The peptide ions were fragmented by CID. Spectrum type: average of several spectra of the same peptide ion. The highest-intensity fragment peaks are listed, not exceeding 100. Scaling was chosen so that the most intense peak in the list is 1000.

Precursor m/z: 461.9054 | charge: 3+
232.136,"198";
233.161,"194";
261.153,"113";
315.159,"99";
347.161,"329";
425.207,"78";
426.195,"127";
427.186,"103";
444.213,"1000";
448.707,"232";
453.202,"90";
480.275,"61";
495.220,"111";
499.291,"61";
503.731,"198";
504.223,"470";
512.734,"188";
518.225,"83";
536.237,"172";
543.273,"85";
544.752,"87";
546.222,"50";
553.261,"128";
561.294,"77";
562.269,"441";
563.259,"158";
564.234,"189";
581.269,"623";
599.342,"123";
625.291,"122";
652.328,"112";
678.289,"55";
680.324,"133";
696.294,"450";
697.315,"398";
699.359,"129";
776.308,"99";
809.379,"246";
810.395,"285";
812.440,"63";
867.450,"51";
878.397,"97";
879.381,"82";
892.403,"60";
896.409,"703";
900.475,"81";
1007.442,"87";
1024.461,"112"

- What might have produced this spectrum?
  FIVQSLDHPN(+0.98)GR, probability 99%

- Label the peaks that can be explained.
  m/z 232.136: y(2)
m/z 233.161: a(2)
m/z 261.153: b(2)
m/z 315.159: int VQS
m/z 347.161: y(3)
m/z 426.195: y(4)-H2O
m/z 427.186: y(4)-NH3
m/z 444.213: y(4)
m/z 448.707: y(8) 2+
m/z 453.202: int SLDH
m/z 503.731: y(9)-H2O 2+
m/z 504.223: y(9)-NH3 2+
m/z 512.734: y(9) 2+
m/z 553.261: y(10)-H2O 2+
m/z 562.269: y(10) 2+
m/z 581.269: y(5)
m/z 678.289: y(6)-H2O
m/z 696.294: y(6)
m/z 809.379: y(7)
m/z 878.397: y(8)-H2O
m/z 879.381: y(8)-NH3
m/z 896.409: y(8)
m/z 1007.442: y(9)-NH3
m/z 1024.461: y(9)

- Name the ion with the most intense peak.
  Identity of m/z 444.213: y(4) - the last 4 residues (PNGR), charge 1+.

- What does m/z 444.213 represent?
  m/z 444.213 is due to y(4), that is, the last 4 residues (PNGR), charge 1+.

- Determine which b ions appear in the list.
  b2.